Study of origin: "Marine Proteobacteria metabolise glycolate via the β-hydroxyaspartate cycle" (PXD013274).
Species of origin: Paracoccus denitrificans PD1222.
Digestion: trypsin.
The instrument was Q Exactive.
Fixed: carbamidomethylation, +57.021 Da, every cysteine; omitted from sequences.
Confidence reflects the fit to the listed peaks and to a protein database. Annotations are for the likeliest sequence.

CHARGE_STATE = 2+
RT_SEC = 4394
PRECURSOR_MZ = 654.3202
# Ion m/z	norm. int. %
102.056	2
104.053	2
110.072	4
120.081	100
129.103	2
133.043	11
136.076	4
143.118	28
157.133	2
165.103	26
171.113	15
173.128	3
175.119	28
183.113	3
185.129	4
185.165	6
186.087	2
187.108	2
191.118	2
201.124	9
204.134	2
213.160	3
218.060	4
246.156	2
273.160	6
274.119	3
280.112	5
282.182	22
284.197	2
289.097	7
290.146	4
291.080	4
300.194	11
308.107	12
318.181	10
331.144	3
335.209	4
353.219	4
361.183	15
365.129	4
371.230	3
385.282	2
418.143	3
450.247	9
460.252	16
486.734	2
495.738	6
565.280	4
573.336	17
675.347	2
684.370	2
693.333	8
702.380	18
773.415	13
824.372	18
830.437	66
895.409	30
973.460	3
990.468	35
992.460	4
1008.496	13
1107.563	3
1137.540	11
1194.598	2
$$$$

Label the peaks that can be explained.
* 120.081 = imm. F
* 830.437 = y8
* 990.468 = y9
* 175.119 = y1
* 143.118 = a2
* 702.380 = y6
* 573.336 = y5
* 460.252 = y4
* 171.113 = b2
* 361.183 = y3
* 773.415 = y7
* 308.107 = internal-FC
* 133.043 = imm. C(cam)
* 1137.540 = y10
* 318.181 = b3
* 289.097 = internal-CGA
* 185.165 = internal-LV-CO
* 495.738 = y9++
* 280.112 = internal-FC-CO
* 365.129 = internal-FCG
* 218.060 = internal-CG
* 290.146 = y2
* 418.143 = internal-CGAE
* 213.160 = internal-LV
* 486.734 = y9-H2O++
* 284.197 = internal-LVA
* 102.056 = imm. E
* 684.370 = y6-H2O

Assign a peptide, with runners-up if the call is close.
GLFCGAELVADR (prob. 90%)

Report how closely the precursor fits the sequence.
Since the calculated m/z is 654.3243, the error works out to -6.2 ppm.